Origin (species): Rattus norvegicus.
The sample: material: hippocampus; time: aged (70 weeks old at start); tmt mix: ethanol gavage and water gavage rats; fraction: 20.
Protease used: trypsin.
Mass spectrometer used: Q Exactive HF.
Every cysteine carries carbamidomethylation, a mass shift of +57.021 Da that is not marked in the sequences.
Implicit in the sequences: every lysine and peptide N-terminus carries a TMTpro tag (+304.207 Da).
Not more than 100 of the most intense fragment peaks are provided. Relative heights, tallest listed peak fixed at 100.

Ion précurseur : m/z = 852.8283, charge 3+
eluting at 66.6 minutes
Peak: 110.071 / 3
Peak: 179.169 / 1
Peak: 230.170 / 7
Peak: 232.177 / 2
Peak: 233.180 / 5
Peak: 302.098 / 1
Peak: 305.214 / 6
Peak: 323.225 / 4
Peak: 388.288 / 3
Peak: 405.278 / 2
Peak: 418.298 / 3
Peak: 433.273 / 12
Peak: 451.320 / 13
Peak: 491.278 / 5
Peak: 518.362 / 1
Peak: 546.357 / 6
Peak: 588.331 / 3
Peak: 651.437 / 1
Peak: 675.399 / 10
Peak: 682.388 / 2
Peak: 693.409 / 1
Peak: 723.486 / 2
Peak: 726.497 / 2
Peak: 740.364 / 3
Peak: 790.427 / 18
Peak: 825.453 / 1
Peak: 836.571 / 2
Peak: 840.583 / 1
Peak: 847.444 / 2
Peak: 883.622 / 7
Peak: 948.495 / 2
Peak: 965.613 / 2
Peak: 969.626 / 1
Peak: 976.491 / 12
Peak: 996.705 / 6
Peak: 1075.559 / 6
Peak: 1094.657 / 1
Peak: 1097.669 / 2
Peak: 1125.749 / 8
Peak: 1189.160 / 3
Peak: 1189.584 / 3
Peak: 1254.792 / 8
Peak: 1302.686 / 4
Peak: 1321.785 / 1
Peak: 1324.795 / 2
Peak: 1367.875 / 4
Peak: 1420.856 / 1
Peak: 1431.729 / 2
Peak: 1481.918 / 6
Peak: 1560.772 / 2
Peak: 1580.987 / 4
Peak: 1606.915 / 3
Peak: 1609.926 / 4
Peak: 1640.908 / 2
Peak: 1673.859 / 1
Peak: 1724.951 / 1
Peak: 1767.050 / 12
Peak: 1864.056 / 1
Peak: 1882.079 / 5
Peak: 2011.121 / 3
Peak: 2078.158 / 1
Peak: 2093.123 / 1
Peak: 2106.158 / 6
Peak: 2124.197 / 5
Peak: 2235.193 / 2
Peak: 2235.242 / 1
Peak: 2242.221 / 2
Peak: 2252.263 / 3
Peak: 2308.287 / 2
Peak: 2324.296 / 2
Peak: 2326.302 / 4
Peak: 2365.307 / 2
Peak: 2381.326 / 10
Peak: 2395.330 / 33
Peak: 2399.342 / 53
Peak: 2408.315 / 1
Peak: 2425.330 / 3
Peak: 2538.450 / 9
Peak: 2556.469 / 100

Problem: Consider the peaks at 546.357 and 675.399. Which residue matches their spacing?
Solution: A residue mass of 129.043, that of glutamate (E), matches the observed gap of 129.042.

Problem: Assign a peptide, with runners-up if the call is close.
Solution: QLEN(deam)GEVNIEELKK - 99%

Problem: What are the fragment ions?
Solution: {"internal EN(deam)G": 302.098, "intact tag": 305.214, "a1": 405.278, "b1": 433.273, "y1": 451.320, "a2": 518.362, "b2": 546.357, "b3": 675.399, "b4": 790.427, "b5": 847.444, "y2": 883.622, "a6": 948.495, "b6": 976.491, "y3": 996.705, "b7": 1075.559, "y4": 1125.749, "y5": 1254.792, "b9": 1302.686, "y6": 1367.875, "b10": 1431.729, "y7": 1481.918, "b11": 1560.772, "y8": 1580.987, "b12": 1673.859, "y10": 1767.050, "y11-18": 1864.056, "y11": 1882.079, "y12": 2011.121, "a13": 2078.158, "b13": 2106.158, "y13": 2124.197, "parent": 2556.469}